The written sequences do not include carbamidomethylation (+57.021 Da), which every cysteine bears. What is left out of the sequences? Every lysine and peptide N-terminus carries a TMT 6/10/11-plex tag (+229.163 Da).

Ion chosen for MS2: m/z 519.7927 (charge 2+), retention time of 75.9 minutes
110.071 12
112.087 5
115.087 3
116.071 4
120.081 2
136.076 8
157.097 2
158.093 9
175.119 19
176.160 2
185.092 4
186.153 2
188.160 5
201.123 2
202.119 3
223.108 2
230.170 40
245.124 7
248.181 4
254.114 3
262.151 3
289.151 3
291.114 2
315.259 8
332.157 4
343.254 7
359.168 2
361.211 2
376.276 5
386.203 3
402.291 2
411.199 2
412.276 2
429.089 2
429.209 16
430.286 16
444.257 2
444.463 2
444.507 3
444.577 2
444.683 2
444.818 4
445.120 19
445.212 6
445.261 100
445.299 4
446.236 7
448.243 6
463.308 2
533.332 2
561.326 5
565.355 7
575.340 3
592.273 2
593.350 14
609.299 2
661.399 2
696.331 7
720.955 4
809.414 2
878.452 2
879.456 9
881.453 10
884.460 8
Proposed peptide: ISYPSSR (0.95)
Formula: C43[13C]4H76N11[15N]O14; Theoretical neutral mass: 1037.5708 Da; Precursor mass error: -0.0 ppm; Cleavages seen: 5 of 6; Source protein: Semenogelin-2 (SEMG2, Q02383); Protein positions: 286-292; Species: Homo sapiens; Observed mass: 1037.571 Da; Stretches of unproven order: P4-S5
What each peak is: 112.09 -> R-NH3 immonium, 136.08 -> Y immonium, 158.09 -> y1-NH3+, 175.12 -> y1+, 230.17 -> tag ion, 245.12 -> y2-NH3+, 262.15 -> y2+, 315.26 -> a1+, 332.16 -> y3-NH3+, 343.25 -> b1+, 402.29 -> a2+, 412.28 -> b2-H2O+, 429.21 -> y4-NH3+, 430.29 -> b2+, 446.24 -> y4+, 565.36 -> a3+, 575.34 -> b3-H2O+, 592.27 -> y5-NH3+, 593.35 -> b3+, 609.30 -> y5+, 696.33 -> y6+

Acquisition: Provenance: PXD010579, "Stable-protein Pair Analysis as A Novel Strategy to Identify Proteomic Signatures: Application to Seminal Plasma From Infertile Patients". Origin (species): Homo sapiens. Cell-free seminal plasma; reduction with TCEP, alkylation with IAA, acetone precipitation, trypsin digestion; TMT 10-plex labelling, C18 clean-up; nano-LC C18 320 min gradient on LTQ-Orbitrap Velos, positive mode, top-50 HCD MS2. The sample: material: seminal plasma. The protein sample was treated with trypsin for digestion. Fragmentation: HCD; instrument: LTQ Orbitrap Velos.